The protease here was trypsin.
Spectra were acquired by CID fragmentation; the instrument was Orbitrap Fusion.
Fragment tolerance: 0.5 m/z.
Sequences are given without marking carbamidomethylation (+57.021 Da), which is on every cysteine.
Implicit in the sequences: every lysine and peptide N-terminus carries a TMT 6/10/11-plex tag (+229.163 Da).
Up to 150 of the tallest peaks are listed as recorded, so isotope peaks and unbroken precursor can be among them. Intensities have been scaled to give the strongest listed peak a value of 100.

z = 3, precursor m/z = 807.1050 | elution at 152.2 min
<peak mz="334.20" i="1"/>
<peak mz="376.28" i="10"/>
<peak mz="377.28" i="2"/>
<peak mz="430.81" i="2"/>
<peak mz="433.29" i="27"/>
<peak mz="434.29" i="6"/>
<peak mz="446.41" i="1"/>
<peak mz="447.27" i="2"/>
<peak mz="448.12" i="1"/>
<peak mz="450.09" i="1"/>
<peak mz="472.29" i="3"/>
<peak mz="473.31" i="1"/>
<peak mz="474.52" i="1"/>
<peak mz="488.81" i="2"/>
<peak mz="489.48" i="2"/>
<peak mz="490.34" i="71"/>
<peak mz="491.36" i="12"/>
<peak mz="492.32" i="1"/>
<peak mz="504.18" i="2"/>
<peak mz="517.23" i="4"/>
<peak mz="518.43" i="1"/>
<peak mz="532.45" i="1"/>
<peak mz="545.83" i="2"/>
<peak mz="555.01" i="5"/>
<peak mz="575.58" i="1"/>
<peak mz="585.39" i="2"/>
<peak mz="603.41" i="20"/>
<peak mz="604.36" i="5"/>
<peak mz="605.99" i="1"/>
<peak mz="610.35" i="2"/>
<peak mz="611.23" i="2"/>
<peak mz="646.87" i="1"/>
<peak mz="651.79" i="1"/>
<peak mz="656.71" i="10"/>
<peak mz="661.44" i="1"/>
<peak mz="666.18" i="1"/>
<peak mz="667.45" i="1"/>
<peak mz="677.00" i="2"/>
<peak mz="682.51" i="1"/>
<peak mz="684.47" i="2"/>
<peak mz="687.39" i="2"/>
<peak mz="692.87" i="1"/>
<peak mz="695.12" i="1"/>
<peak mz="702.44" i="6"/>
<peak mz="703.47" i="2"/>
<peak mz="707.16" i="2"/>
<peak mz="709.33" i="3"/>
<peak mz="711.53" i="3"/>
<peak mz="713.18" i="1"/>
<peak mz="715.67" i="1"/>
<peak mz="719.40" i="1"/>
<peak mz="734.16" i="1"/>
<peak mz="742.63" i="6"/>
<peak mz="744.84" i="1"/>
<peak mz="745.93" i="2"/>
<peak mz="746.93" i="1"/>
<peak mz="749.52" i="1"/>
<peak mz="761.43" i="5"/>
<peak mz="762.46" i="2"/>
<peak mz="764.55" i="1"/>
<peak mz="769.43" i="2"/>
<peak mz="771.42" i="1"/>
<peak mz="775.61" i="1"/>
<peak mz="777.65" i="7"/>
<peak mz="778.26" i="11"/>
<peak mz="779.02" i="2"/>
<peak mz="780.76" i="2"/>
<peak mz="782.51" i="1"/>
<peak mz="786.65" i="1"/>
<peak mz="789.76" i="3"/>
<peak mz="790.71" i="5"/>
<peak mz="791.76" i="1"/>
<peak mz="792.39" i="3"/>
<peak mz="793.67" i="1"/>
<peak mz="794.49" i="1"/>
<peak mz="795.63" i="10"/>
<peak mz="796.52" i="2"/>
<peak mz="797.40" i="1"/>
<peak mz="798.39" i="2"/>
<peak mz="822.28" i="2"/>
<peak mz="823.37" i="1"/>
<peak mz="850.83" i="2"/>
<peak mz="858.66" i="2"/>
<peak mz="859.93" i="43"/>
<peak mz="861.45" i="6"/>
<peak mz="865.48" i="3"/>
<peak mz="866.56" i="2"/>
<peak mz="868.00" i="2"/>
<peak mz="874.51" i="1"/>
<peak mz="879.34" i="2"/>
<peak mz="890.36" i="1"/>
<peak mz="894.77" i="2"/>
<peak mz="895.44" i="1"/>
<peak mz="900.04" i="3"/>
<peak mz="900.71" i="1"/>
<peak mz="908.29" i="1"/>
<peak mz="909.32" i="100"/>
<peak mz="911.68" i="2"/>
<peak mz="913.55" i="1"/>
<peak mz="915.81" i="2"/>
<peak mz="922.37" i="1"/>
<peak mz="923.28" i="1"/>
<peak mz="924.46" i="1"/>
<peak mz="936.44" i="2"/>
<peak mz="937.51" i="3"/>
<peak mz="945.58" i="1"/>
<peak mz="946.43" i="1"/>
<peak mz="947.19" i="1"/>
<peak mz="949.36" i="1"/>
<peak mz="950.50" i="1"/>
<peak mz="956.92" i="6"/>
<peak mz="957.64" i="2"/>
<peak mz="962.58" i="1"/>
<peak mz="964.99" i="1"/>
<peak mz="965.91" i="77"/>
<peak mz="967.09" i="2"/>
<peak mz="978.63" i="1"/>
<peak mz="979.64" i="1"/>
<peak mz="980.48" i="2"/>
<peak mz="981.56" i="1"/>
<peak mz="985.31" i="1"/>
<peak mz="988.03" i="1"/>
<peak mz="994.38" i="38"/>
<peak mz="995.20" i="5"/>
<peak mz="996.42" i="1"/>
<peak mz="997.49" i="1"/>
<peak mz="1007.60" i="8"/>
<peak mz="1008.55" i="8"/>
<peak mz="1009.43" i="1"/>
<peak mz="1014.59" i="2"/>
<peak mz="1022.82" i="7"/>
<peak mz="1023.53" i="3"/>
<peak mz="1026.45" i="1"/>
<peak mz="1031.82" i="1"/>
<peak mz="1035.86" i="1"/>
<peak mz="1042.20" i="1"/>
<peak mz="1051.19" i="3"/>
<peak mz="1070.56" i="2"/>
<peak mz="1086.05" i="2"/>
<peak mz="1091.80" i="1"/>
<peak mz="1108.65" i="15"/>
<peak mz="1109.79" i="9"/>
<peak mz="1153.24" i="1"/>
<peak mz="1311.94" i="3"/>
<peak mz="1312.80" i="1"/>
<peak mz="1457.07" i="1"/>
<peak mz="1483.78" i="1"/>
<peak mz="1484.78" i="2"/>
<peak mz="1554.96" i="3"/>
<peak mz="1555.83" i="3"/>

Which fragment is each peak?
376.28: y1 +K; 433.29: y2 +G; 490.34: y3 +G; 603.41: y4 +L; 702.44: y5 +V; 865.48: y6 +Y; 936.44: y7 +A; 656.71: y10^2+ +PDY; 517.23: b3 +ESA; 761.43: b5 +PF; 1007.60: b7 +VF; 1108.65: b8 +T; 778.26: b12^2+; 909.32: b14^2+ +YV; 965.91: b15^2+ +L; 994.38: b16^2+ +G; 472.29: y3-18; 900.04: b14-18^2+; 377.28: y1 M+1; 434.29: y2 M+1; 473.31: y3-18 M+1; 491.36: y3 M+1; 518.43: b3 M+1; 604.36: y4 M+1; 703.47: y5 M+1; 762.46: b5 M+1; 1109.79: b8 M+1

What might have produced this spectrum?
ESAPFVFTPDYAYVLGGK, 99%